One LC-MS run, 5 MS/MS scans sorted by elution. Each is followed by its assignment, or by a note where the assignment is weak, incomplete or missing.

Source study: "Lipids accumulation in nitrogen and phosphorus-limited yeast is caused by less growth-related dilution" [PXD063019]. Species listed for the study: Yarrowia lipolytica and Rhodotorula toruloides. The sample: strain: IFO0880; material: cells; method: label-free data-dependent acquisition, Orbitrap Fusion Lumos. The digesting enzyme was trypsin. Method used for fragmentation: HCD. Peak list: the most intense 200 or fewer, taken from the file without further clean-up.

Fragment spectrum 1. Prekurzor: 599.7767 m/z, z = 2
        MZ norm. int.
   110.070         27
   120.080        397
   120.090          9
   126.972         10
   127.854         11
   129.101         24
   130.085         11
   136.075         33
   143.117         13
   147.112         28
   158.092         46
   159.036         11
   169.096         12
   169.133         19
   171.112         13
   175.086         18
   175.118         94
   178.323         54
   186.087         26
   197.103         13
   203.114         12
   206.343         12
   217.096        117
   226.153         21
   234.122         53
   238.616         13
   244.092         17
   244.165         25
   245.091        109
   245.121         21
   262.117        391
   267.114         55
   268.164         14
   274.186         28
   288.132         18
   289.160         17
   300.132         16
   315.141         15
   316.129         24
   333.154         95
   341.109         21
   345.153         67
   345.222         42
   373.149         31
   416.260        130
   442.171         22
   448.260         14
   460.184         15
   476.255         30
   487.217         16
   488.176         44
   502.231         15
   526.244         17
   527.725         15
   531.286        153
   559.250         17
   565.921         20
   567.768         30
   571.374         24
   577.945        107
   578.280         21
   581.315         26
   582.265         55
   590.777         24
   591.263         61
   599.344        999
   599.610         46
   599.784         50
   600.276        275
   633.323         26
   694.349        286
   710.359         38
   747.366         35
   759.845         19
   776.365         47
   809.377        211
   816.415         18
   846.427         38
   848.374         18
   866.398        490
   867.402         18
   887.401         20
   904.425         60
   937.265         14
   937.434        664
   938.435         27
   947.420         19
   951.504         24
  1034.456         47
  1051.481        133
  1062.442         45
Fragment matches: [(175.118, "y1+"), (274.186, "y2+"), (345.222, "y3+"), (416.260, "y4+"), (531.286, "y5+"), (694.349, "y6+"), (809.377, "y7+"), (866.398, "y8+"), (937.434, "y9+"), (1051.481, "y10+"), (526.244, "y10++"), (262.117, "b2+"), (333.154, "b3+"), (158.092, "y1-NH3+"), (1034.456, "y10-NH3+"), (245.091, "b2-NH3+"), (315.141, "b3-H2O+"), (316.129, "b3-NH3+"), (373.149, "b4-NH3+"), (488.176, "b5-NH3+"), (234.122, "a2+"), (591.263, "p-NH3++"), (143.117, "internal AV-CO"), (171.112, "internal AV"), (186.087, "internal NA"), (244.092, "internal AGD"), (120.080, "F immonium"), (136.075, "Y immonium"), (867.402, "y8+ 13C"), (938.435, "y9+ 13C")]
Ranked matches:
1. FNAGDYDAAVR (confidence 99%)
Formula: C52H75N15O18
Order not shown by the fragments: none

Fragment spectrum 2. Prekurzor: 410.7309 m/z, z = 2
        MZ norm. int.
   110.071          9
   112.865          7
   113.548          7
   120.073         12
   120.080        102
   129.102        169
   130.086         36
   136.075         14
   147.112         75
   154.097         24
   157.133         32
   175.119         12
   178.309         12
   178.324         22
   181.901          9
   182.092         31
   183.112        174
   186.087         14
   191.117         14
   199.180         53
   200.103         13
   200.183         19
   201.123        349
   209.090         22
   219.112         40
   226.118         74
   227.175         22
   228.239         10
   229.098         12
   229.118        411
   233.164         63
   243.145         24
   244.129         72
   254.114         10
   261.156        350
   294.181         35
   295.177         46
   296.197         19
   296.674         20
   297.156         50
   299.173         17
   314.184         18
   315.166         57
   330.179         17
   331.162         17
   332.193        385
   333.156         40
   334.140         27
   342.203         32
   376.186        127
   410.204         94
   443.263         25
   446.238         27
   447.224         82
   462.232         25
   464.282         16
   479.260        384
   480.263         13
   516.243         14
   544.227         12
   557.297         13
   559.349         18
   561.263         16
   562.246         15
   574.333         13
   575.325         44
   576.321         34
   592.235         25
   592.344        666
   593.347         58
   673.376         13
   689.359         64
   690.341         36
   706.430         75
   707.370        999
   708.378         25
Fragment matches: [(147.112, "y1+"), (261.156, "y2+"), (332.193, "y3+"), (479.260, "y4+"), (592.344, "y5+"), (296.674, "y5++"), (707.370, "y6+"), (229.118, "b2+"), (342.203, "b3+"), (129.102, "y1-H2O+"), (130.086, "y1-NH3+"), (243.145, "y2-H2O+"), (244.129, "y2-NH3+"), (314.184, "y3-H2O+"), (315.166, "y3-NH3+"), (462.232, "y4-NH3+"), (689.359, "y6-H2O+"), (690.341, "y6-NH3+"), (201.123, "a2+"), (186.087, "internal AN"), (191.117, "internal FA-CO"), (219.112, "internal FA"), (333.156, "internal FAN"), (376.186, "internal DLF"), (446.238, "internal LFAN"), (447.224, "internal DLFA"), (120.080, "F immonium"), (480.263, "y4+ 13C"), (593.347, "y5+ 13C"), (708.378, "y6+ 13C")]
Ranked matches:
1. IDLFANK (confidence 99%)
Formula: C38H61N9O11
Order not shown by the fragments: none

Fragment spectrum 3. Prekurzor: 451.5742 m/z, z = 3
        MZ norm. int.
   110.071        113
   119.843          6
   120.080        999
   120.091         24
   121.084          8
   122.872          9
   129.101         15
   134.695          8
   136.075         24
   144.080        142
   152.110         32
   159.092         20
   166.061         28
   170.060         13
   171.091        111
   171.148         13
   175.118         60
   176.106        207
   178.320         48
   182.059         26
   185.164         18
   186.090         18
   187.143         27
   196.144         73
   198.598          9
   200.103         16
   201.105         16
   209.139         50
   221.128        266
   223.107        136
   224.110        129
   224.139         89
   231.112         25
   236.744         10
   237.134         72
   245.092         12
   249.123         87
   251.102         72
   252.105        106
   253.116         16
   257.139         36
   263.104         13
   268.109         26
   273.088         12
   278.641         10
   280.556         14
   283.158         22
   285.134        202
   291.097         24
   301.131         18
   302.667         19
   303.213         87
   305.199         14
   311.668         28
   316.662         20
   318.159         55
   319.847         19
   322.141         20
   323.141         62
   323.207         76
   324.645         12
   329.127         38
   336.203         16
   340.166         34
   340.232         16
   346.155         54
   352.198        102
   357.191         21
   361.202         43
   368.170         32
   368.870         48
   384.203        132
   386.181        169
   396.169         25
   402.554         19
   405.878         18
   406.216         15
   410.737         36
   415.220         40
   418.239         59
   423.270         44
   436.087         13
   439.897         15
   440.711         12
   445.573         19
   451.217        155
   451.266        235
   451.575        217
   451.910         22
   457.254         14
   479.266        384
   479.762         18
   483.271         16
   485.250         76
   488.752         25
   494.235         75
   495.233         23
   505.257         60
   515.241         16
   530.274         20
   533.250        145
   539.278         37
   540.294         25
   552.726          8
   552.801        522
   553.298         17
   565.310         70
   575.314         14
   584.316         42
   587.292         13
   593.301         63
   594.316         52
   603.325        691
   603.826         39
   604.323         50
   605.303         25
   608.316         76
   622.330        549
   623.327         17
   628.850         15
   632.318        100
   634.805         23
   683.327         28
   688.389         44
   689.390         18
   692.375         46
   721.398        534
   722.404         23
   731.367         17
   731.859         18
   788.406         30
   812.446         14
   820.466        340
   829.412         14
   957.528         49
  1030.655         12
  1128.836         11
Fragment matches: [(303.213, "y2+"), (152.110, "y2++"), (418.239, "y3+"), (565.310, "y4+"), (283.158, "y4++"), (622.330, "y5+"), (311.668, "y5++"), (721.398, "y6+"), (361.202, "y6++"), (820.466, "y7+"), (410.737, "y7++"), (957.528, "y8+"), (479.266, "y8++"), (319.847, "y8+++"), (552.801, "y9++"), (368.870, "y9+++"), (603.325, "y10++"), (402.554, "y10+++"), (249.123, "b2+"), (533.250, "b4+"), (632.318, "b5+"), (316.662, "b5++"), (788.406, "b7+"), (129.101, "y1-H2O+"), (605.303, "y5-NH3+"), (302.667, "y5-H2O++"), (352.198, "y6-H2O++"), (594.316, "y10-H2O++"), (231.112, "b2-H2O+"), (515.241, "b4-H2O+"), (357.191, "b6-H2O++"), (221.128, "a2+"), (505.257, "a4+"), (604.323, "a5+"), (445.573, "p-H2O+++"), (451.575, "p+++"), (209.139, "internal HV-CO"), (237.134, "internal HV"), (257.139, "internal FH-CO"), (263.104, "internal FD"), (285.134, "internal FH"), (336.203, "internal HVV"), (368.170, "internal TFH-H2O"), (384.203, "internal FHV"), (386.181, "internal TFH"), (483.271, "internal FHVV"), (485.250, "internal TFHV"), (110.071, "H immonium"), (120.080, "F immonium"), (121.084, "F immonium 13C"), (451.910, "p+++ 13C"), (553.298, "y9++ 13C"), (603.826, "y10++ 13C"), (623.327, "y5+ 13C"), (722.404, "y6+ 13C")]
Ranked matches:
1. FTFHVVGFDRK (confidence 99%)
Formula: C65H93N17O15
Order not shown by the fragments: R10-K11

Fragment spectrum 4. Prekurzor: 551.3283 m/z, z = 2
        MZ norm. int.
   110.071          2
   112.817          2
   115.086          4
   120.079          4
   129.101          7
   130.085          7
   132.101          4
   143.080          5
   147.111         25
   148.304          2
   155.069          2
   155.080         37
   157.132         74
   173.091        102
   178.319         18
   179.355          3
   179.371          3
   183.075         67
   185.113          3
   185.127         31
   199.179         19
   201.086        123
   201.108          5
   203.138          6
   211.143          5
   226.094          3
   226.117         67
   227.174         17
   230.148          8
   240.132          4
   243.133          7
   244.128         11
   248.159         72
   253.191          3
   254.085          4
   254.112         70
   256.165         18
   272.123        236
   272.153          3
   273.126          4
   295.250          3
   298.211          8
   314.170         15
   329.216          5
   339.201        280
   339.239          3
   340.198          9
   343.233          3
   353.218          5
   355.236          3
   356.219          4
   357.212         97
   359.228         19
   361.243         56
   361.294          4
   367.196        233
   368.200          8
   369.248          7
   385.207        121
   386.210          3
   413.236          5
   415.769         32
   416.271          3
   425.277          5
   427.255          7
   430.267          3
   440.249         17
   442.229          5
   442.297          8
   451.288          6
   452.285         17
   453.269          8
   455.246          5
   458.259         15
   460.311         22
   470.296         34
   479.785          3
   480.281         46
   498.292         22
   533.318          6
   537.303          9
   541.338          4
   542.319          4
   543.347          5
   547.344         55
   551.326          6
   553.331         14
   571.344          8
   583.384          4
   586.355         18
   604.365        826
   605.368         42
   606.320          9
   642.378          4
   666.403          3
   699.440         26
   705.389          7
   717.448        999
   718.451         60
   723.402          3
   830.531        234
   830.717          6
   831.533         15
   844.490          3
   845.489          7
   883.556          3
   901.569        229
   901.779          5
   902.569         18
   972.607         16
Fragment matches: [(147.111, "y1+"), (248.159, "y2+"), (361.243, "y3+"), (460.311, "y4+"), (547.344, "y5+"), (604.365, "y6+"), (717.448, "y7+"), (359.228, "y7++"), (830.531, "y8+"), (415.769, "y8++"), (901.569, "y9+"), (451.288, "y9++"), (972.607, "y10+"), (201.086, "b2+"), (272.123, "b3+"), (385.207, "b4+"), (498.292, "b5+"), (129.101, "y1-H2O+"), (130.085, "y1-NH3+"), (230.148, "y2-H2O+"), (343.233, "y3-H2O+"), (442.297, "y4-H2O+"), (586.355, "y6-H2O+"), (699.440, "y7-H2O+"), (883.556, "y9-H2O+"), (183.075, "b2-H2O+"), (254.112, "b3-H2O+"), (367.196, "b4-H2O+"), (480.281, "b5-H2O+"), (537.303, "b6-H2O+"), (723.402, "b8-H2O+"), (173.091, "a2+"), (244.128, "a3+"), (357.212, "a4+"), (470.296, "a5+"), (542.319, "p-H2O++"), (551.326, "p++"), (115.086, "internal AA-CO"), (143.080, "internal AA"), (157.132, "internal AI-CO"), (185.127, "internal AI"), (199.179, "internal IL-CO"), (227.174, "internal IL"), (256.165, "internal AAI"), (298.211, "internal AIL"), (369.248, "internal AAIL"), (273.126, "b3+ 13C"), (368.200, "b4-H2O+ 13C"), (386.210, "b4+ 13C"), (416.271, "y8++ 13C"), (605.368, "y6+ 13C"), (718.451, "y7+ 13C"), (831.533, "y8+ 13C"), (902.569, "y9+ 13C")]
Ranked matches:
1. EAAILGSVLTK (confidence 99%)
Formula: C49H88N12O16
Order not shown by the fragments: none

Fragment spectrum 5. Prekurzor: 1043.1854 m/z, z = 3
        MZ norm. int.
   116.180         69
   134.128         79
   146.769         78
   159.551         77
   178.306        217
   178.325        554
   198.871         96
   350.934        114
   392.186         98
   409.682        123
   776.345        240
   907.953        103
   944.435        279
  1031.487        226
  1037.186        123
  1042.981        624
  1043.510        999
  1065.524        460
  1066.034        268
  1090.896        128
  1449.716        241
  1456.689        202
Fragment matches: [(776.345, "y7+"), (944.435, "y9+"), (1456.689, "y15+"), (1065.524, "y21++"), (1449.716, "y28++"), (1037.186, "p-H2O+++"), (1066.034, "y21++ 13C")]
Ranked matches:
1. QTPIADMQLPPHQLTPSAAVSPAPTNDSSR (confidence 60%)